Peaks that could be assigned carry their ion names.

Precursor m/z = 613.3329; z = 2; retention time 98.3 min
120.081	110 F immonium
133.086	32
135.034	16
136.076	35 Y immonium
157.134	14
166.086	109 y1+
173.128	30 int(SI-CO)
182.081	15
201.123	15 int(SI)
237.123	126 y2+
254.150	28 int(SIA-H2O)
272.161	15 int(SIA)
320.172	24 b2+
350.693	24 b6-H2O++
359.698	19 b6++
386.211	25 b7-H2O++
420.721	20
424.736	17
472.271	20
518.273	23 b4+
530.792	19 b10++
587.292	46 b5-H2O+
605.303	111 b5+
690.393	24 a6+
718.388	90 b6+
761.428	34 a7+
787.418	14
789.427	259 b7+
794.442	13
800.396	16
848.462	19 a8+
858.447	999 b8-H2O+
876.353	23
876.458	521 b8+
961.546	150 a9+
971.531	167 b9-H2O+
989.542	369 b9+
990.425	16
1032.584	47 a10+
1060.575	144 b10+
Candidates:
1) RYPTSIASLAF	0.99
Mods: none; Chemical formula: C57H88N14O16; Calculated monoisotopic mass: 1224.6503 Da; Error: +0.8 ppm; Organism: Homo sapiens; Observed mass: 1224.651 Da; Order taken from the database: R1-Y2, P3-T4

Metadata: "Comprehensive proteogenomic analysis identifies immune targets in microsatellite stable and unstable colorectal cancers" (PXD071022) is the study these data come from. Sampled organism(s): Homo sapiens. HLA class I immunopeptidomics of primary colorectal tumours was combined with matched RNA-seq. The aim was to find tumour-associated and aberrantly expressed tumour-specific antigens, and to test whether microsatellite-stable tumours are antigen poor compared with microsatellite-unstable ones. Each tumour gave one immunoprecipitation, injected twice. Sample details: material: primary tumor tissue (large intestine); clinical group: colorectal adenocarcinoma; extract: HLA class I peptides (W6/32 immunoprecipitation). The peptides were measured without protease digestion. Source instrument: Orbitrap Ascend.